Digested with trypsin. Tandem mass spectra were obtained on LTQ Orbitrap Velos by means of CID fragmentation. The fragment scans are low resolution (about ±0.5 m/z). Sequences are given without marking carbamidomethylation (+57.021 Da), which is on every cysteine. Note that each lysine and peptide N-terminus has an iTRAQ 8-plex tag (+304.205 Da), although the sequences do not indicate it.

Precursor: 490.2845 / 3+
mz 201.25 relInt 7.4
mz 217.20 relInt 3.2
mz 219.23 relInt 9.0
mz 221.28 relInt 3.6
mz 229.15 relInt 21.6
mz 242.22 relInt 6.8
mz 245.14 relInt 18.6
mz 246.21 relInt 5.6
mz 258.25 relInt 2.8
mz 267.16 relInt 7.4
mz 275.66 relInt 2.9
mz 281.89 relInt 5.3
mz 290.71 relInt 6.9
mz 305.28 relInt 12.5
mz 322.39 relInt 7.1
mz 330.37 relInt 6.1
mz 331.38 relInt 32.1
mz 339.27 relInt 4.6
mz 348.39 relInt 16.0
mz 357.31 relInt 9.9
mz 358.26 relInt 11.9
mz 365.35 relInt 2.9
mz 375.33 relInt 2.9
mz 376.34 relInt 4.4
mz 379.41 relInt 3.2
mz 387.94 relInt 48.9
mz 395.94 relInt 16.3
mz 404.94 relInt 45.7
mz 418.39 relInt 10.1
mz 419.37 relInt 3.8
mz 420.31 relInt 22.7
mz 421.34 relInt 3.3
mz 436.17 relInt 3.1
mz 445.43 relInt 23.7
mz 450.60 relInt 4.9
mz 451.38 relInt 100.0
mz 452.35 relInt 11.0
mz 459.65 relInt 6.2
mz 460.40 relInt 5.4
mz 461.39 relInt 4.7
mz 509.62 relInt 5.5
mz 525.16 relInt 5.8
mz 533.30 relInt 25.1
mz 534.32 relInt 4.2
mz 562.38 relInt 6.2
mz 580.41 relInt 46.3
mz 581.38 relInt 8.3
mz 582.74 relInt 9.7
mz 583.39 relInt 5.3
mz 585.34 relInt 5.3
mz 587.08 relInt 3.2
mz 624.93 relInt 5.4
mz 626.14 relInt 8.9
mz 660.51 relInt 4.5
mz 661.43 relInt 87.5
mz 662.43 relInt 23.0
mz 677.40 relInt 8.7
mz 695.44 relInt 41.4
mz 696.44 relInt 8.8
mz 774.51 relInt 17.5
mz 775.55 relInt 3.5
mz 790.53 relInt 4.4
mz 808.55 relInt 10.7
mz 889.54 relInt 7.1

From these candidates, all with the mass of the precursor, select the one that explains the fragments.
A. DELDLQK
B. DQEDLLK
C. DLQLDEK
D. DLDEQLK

Select C (DLQLDEK). The number of matched b and y ions is 5 for A, 6 for B, 13 for C and 4 for D.

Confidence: 99%
Assigned peaks: 290.71 [y2++] | 331.38 [b3++] | 348.39 [y3++] | 387.94 [b4++] | 395.94 [y4-H2O++] | 404.94 [y4++] | 420.31 [b1] | 421.34 [b1 13C] | 445.43 [b5++] | 451.38 [y1] | 452.35 [y1 13C] | 533.30 [b2] | 534.32 [b2 13C] | 562.38 [y2-H2O] | 580.41 [y2] | 581.38 [y2 13C] | 661.43 [b3] | 662.43 [b3 13C] | 677.40 [y3-H2O] | 695.44 [y3] | 696.44 [y3 13C] | 774.51 [b4] | 775.55 [b4 13C] | 790.53 [y4-H2O] | 808.55 [y4] | 889.54 [b5]